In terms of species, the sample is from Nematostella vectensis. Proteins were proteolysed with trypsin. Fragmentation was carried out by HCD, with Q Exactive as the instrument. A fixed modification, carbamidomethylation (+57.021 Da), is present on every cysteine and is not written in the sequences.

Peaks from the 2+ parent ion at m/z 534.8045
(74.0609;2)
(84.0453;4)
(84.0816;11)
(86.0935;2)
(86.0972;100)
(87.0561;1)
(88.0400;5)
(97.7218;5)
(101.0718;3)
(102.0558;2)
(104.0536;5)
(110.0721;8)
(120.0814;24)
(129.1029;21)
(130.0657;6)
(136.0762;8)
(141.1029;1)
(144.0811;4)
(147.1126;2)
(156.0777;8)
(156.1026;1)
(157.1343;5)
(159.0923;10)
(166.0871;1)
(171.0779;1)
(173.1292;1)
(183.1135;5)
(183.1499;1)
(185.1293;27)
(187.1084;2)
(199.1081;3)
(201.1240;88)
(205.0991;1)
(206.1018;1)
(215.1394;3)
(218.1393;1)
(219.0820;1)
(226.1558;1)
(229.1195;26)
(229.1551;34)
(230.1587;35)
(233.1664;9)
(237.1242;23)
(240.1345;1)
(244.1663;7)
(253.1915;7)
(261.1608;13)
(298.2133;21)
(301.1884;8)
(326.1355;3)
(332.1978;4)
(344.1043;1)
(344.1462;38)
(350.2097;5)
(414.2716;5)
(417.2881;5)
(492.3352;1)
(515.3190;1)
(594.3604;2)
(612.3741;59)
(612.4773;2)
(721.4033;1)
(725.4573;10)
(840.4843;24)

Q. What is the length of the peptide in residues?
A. Residues: 10.

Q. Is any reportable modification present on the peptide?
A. No, none to report.

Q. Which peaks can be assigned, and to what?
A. 147.1126 -> y1 +K | 244.1663 -> y2 +P | 301.1884 -> y3 +G | 414.2716 -> y4 +L | 515.3190 -> y5 +T | 612.3741 -> y6 +P | 725.4573 -> y7 +I | 840.4843 -> y8 +D | 229.1195 -> b2 +DL | 344.1462 -> b3 +D | 129.1029 -> y1-H2O | 226.1558 -> y2-H2O | 594.3604 -> y6-H2O | 326.1355 -> b3-H2O | 88.0400 -> a1 | 201.1240 -> a2 | 199.1081 -> internal-PT | 215.1394 -> internal-TL | 74.0609 -> imm. T | 84.0816 -> imm. K-NH3 | 86.0972 -> imm. L/I

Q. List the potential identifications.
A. DLDIPTLGPK - 99%

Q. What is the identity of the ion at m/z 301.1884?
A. The peak at m/z 301.1884 is the ion y3, which here means the last 3 residues (GPK), charge 1+.

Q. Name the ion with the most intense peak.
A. It is imm. L/I at m/z 86.0972: the immonium ion of leucine or isoleucine.

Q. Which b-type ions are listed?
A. b2 and b3.